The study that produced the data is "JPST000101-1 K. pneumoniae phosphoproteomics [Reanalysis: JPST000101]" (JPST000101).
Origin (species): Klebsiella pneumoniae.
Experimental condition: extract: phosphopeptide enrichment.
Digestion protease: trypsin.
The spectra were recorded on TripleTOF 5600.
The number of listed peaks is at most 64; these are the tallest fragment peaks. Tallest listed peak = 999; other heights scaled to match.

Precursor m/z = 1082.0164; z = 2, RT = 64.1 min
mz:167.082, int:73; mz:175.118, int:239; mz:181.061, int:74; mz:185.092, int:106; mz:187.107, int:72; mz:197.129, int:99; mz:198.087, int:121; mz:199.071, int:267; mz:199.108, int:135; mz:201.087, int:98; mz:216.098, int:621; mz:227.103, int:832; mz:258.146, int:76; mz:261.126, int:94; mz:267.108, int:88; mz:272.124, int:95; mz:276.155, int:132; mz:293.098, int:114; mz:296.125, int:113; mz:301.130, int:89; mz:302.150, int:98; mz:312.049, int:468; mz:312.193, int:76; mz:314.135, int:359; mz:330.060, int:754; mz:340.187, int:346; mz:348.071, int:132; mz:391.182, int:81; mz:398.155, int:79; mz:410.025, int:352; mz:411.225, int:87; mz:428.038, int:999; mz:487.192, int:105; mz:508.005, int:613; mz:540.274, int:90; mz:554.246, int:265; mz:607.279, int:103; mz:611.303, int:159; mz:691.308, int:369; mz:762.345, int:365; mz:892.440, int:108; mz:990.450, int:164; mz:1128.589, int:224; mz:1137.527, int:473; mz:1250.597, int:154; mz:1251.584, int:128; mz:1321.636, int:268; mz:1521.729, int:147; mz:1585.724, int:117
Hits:
- NTSPEIAEAIFEVAHYDEK (prob. 0.99)
Chemical formula: C96H143N23O34 | Theoretical neutral mass: 2162.0168 Da | Error: +0.7 ppm | Share of listed intensity explained: 42% | Measured neutral mass: 2162.018 Da | Stretches of unproven order: N1-T2, S3-I6, A7-E8, E12-V13, E18-K19
Fragment assignments:
  198.087 b2-H2O
  199.071 b2-NH3
  216.098 b2
  258.146 y2-H2O
  272.124 int. AEA
  276.155 y2
  296.125 int. SPE-H2O
  314.135 int. SPE
  340.187 int. PEI
  391.182 y3
  411.225 int. PEIA
  487.192 int. AHYD
  554.246 y4
  611.303 int. PEIAEA
  691.308 y5
  762.345 y6
  990.450 y8
  1137.527 y9
  1250.597 y10
  1321.636 y11
  1521.729 y13